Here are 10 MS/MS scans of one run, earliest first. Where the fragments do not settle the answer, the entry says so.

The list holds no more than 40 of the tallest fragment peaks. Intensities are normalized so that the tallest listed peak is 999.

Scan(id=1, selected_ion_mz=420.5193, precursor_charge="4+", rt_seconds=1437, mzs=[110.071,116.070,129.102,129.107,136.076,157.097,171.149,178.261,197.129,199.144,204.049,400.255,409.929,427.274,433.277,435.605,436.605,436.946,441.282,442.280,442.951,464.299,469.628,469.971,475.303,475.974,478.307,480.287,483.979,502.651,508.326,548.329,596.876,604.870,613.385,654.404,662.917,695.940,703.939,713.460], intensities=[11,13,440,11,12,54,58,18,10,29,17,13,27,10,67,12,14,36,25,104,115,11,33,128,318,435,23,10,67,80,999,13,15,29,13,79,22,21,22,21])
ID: GVVVVIKRRSGQRKP, 90%
Neutral mass: 1678.048 Da
Residues the ladder does not order: G1-V2, I6-Q12, R13-K14
Annotation: 508.326 (y13+++), 129.102 (a2+), 475.303 (y12+++), 442.280 (y11+++), 654.404 (y11-NH3++), 171.149 (int. VV-CO), 157.097 (b2+), 199.144 (int. VV), 604.870 (y10-NH3++), 662.917 (y11++), 703.939 (y12-NH3++), 613.385 (y10++), 548.329 (y9-NH3++), 116.070 (y1+), 427.274 (b12+++)

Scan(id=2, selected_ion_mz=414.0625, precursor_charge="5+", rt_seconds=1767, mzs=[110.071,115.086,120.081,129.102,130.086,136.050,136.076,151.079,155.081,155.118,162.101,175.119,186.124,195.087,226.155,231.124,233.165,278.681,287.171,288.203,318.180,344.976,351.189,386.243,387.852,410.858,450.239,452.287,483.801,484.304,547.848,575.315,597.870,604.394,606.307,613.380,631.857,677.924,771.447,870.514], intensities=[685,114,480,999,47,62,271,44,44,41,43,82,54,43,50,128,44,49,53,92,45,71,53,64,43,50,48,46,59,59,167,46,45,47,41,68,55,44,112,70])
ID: DKRALKFIKKRVGTHIR, 90%
Neutral mass: 2065.276 Da
Residues the ladder does not order: D1-K6, K10-H15
Annotation: 110.071 (immonium H), 120.081 (immonium F), 547.848 (y9++), 288.203 (y2+), 175.119 (y1+), 484.304 (y8++ M+1), 483.801 (y8++), 604.394 (y10++), 452.287 (y11+++), 677.924 (y11++)

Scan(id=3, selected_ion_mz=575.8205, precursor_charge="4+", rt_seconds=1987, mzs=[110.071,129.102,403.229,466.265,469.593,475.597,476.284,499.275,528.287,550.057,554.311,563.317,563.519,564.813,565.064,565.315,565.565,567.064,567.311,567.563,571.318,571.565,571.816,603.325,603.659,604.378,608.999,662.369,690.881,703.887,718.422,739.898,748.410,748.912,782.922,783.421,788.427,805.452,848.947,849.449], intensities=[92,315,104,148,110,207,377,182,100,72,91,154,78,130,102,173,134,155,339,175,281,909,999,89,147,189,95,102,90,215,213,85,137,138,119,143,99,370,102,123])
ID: LTYRRRLSYNTASNKTRLS, 90%
Neutral mass: 2299.253 Da
Residues the ladder does not order: L1-N10, T16-S19
Annotation: 571.816 (p-NH3++++ M+1), 571.565 (p-NH3++++), 476.284 (y4+), 805.452 (y7+), 571.318 (p-H2O++++), 703.887 (b11-H2O++), 718.422 (y6+), 475.597 (b11+++), 604.378 (y5+), 499.275 (b12+++), 783.421 (b13-H2O++ M+1), 748.912 (b12++ M+1), 748.410 (b12++), 849.449 (b14++ M+1), 782.922 (b13-H2O++), 403.229 (y7++), 662.369 (b10++), 848.947 (b14++), 528.287 (b13+++), 788.427 (y7-NH3+), 608.999 (b15+++), 739.898 (b12-NH3++)

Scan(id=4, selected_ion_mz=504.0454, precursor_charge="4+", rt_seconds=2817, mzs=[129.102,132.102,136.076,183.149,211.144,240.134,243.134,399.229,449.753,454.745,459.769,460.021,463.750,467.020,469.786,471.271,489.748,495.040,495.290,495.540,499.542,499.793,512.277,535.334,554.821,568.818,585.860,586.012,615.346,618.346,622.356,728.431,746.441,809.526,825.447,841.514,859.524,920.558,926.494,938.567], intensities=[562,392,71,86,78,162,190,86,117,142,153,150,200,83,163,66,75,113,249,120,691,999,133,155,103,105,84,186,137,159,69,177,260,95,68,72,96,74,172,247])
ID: EKSKEQLTPLIKKAGTEL, 90%
Neutral mass: 2012.152 Da
Residues the ladder does not order: E1-K2, S3-L7, P9-L10, K13-E17
Annotation: 499.793 (p-NH3++++), 499.542 (p-H2O++++), 132.102 (y1+), 746.441 (y7+), 463.750 (b8-H2O++), 243.134 (y2-H2O+), 586.012 (y16+++), 728.431 (y7-H2O+), 926.494 (b8-H2O+), 240.134 (b2-H2O+), 618.346 (y6+), 535.334 (y10++), 512.277 (b9-H2O++), 568.818 (b10-H2O++), 859.524 (y8+), 183.149 (int. PL-CO), 585.860 (y11++), 211.144 (int. PL), 841.514 (y8-H2O+), 825.447 (b7-H2O+)

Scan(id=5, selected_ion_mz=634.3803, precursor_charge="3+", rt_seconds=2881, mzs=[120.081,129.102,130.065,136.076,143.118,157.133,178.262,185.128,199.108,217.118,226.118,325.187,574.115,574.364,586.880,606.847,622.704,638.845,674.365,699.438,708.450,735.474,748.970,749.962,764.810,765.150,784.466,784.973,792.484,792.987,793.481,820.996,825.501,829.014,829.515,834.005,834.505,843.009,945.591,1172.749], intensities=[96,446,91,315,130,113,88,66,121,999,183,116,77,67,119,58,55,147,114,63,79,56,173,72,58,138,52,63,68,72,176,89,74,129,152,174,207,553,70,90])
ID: ALLVRYTKKVPQVSTPT, 90%
Neutral mass: 1900.119 Da
Residues the ladder does not order: A1-L2, L3-K8, K9-V10, P11-Q12, P16-T17
Annotation: 217.118 (y2+), 843.009 (b15++), 136.076 (immonium Y), 834.505 (b15-H2O++ M+1), 226.118 (int. PQ), 834.005 (b15-H2O++), 748.970 (b13++), 199.108 (y2-H2O+), 586.880 (b10++), 325.187 (int. VPQ), 157.133 (a2+), 1172.749 (b10+), 792.987 (b14++ M+1), 945.591 (b8+), 792.484 (b14++), 185.128 (b2+), 699.438 (b12++)

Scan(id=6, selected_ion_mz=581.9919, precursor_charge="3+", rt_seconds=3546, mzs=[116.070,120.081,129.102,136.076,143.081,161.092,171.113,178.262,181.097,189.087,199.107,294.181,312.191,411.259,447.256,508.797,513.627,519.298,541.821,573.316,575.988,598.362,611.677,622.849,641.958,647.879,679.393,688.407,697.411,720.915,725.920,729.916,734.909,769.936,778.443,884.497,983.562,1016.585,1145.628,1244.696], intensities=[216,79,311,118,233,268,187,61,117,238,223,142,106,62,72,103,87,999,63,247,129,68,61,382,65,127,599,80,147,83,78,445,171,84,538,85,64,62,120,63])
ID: STPTLVEVSRNLGKVGS, 90%
Neutral mass: 1742.954 Da
Residues the ladder does not order: S1-T2, V8-L12, G13-S17
Annotation: 519.298 (y15+++), 679.393 (y13++), 778.443 (y15++), 729.916 (y14++), 622.849 (y12++), 161.092 (a2+), 573.316 (y11++), 189.087 (b2+), 199.107 (int. TP), 171.113 (int. LG), 294.181 (int. PTL-H2O), 575.988 (p-H2O+++), 1145.628 (y11+), 181.097 (int. TP-H2O), 312.191 (int. PTL), 508.797 (y10++), 769.936 (y15-NH3++), 720.915 (y14-H2O++), 447.256 (y5+), 1244.696 (y12+), 1016.585 (y10+), 411.259 (int. PTLV)

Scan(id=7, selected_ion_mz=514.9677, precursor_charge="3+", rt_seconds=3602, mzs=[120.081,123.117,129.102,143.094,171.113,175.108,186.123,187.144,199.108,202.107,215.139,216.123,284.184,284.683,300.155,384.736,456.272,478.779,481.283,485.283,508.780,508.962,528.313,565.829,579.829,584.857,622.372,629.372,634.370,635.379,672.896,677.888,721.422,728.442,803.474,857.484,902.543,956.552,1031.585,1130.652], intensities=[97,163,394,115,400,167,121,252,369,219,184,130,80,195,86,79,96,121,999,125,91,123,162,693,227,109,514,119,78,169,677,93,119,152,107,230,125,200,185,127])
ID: TPTLVEVSRSLGKVG, 99%
Neutral mass: 1541.881 Da
Residues the ladder does not order: S8-K13, V14-G15
Annotation: 481.283 (y14+++), 565.829 (y11++), 672.896 (y13++), 622.372 (y12++), 171.113 (a2+), 199.108 (b2+), 187.144 (int. TL-CO), 1031.585 (y10+), 215.139 (int. TL), 175.108 (y2+), 1130.652 (y11+), 902.543 (y9+), 508.962 (p-H2O+++), 186.123 (int. GK), 721.422 (y14++), 803.474 (y8+), 300.155 (b3+)

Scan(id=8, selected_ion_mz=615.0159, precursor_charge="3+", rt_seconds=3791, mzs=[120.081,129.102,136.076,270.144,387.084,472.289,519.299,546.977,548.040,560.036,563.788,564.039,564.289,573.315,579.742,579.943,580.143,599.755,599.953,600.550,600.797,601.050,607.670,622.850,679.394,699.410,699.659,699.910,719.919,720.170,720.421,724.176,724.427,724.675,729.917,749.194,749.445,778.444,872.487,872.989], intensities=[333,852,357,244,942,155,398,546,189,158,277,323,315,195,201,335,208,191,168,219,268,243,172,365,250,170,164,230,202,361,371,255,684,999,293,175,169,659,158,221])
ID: VSTPTLVEVSRNLGKVGS, 90%
Neutral mass: 1842.026 Da
Residues the ladder does not order: S2-T3, E8-S18
Annotation: 778.444 (y15++), 519.299 (y15+++), 622.850 (y12++), 729.917 (y14++), 679.394 (y13++), 270.144 (b3-H2O+), 872.989 (y17++ M+1), 573.315 (y11++), 872.487 (y17++)

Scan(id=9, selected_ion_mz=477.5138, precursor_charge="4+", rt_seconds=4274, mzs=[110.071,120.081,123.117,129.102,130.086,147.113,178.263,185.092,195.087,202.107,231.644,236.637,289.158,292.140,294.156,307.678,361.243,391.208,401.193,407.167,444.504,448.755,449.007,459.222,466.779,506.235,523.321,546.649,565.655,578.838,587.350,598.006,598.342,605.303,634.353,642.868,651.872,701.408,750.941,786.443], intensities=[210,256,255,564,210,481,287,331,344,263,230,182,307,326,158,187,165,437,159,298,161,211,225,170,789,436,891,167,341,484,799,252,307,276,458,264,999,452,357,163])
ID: DPGHVVEQLSRSLQTLK, 99%
Neutral mass: 1906.026 Da
Residues the ladder does not order: S10-Q14, T15-L16
Annotation: 651.872 (y11++), 523.321 (y9++), 587.350 (y10++), 466.779 (y8++), 129.102 (y1-H2O+), 578.838 (y10-NH3++), 147.113 (y1+), 701.408 (y12++), 391.208 (int. PGHV), 506.235 (b5+), 750.941 (y13++), 195.087 (int. GH), 565.655 (y15+++), 185.092 (a2+), 292.140 (int. PGH), 598.342 (y16+++ M+1), 407.167 (b4+), 605.303 (b6+), 642.868 (y11-H2O++), 598.006 (y16+++), 449.007 (y16++++ M+1), 448.755 (y16++++), 110.071 (immonium H), 130.086 (y1-NH3+), 546.649 (y14+++), 361.243 (y3+), 294.156 (int. GHV)

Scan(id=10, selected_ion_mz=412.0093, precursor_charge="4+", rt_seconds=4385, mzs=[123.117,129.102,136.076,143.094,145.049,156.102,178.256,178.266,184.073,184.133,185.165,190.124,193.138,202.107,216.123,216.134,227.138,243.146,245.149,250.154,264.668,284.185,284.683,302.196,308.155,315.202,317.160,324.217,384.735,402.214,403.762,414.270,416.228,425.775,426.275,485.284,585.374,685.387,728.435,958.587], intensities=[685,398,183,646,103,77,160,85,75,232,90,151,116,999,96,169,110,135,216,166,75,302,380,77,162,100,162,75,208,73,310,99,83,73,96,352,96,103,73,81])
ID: VSKVIAYLKRLVNAA, 60%
Neutral mass: 1644.008 Da
Annotation: 136.076 (immonium Y), 315.202 (b3+), 414.270 (b4+)

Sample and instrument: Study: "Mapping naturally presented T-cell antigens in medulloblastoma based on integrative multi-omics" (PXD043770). The analysed material came from Homo sapiens. Immunopeptidomics atlas of medulloblastoma: HLA class I and class II peptides were immunoprecipitated from tumors of patients and sequenced by LC-MS/MS to find tumor-associated antigens, compared against a benign immunopeptidome database and integrated with transcriptomic and epigenetic data. Each tumor gives HLA class I and, for some, class II eluates, often with repeated injections. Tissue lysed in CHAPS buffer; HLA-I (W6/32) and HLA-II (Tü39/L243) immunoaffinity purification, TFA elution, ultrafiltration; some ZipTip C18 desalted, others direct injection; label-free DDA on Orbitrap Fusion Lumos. Conditions of this sample: material: brain tumor tissue; clinical group: medulloblastoma; extract: HLA class II immunoprecipitation (Tü39 and L243). These are peptides measured without any protease digest. These are HCD spectra acquired on Orbitrap Fusion Lumos.